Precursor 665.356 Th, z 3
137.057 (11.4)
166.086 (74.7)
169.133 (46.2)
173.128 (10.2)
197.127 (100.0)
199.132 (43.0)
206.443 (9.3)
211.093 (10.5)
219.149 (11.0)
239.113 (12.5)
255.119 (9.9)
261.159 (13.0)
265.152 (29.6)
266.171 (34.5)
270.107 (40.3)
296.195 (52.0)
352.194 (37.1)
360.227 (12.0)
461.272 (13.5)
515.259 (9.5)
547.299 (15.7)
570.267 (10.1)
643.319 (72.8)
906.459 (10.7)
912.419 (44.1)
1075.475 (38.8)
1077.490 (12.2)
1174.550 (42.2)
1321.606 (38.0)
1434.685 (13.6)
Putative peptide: THLYQPGDYVFLVPVVF
ID confidence: good
Lower-ranked matches: none
Mods: none; Matched intensity: 80%; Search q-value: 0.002; Protein match: Protein ECM21 (ECM21, P38167); Protein's organism: Saccharomyces cerevisiae; Peptide ends: one end was not made by the enzyme; Order not fixed by the main ion series: T1-H2, P6-D8, P14-V15
Annotation: 166.086 [y1]; 169.133 [internal-VP-CO]; 197.127 [internal-VP]; 239.113 [b2]; 261.159 [internal-FL]; 265.152 [y2]; 270.107 [internal-PGD]; 296.195 [internal-VPV]; 352.194 [b3]; 360.227 [internal-VFL]; 461.272 [y4]; 515.259 [b4]; 643.319 [b5]; 906.459 [b16-NH3²⁺]; 912.419 [b8]; 1075.475 [b9]; 1174.550 [b10]; 1321.606 [b11]; 1434.685 [b12]

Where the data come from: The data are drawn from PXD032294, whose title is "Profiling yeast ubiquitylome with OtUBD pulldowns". Species: Saccharomyces cerevisiae. Sample conditions: material: whole cell lysate, affinity pulldown eluate; medium: YPD; time: mid-exponential phase. Enzyme: trypsin. Acquisition was done on Q Exactive.